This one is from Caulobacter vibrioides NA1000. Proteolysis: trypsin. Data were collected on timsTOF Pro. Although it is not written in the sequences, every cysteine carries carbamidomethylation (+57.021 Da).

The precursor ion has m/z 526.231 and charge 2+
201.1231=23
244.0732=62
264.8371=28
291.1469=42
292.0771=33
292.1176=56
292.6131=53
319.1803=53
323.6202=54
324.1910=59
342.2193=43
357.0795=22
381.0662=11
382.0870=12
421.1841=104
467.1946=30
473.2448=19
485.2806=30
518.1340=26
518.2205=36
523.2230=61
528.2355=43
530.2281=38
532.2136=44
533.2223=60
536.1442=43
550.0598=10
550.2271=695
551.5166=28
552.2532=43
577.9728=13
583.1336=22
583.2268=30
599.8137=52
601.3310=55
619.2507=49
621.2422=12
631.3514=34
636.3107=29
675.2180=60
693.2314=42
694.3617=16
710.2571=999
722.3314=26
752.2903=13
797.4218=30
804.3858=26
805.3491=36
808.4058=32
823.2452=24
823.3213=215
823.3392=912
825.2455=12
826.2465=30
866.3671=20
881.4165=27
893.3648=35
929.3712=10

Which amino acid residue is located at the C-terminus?
It is arginine (R).

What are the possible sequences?
EVLCEMDR
Match probability: 0.99
Close rivals: nothing close

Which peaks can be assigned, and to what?
| m/z | ion |
|---|---|
| 421.1841 | y3 |
| 550.2271 | y4 |
| 710.2571 | y5 |
| 823.3392 | y6 |
| 532.2136 | y4-H2O |
| 693.2314 | y5-NH3 |
| 805.3491 | y6-H2O |
| 324.1910 | b3-H2O |
| 201.1231 | a2 |
| 536.1442 | internal CEMD |

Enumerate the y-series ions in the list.
y3, y4, y5 and y6.

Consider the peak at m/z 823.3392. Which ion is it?
m/z 823.3392 is due to y6, that is, the last 6 residues (LCEMDR), charge 1+.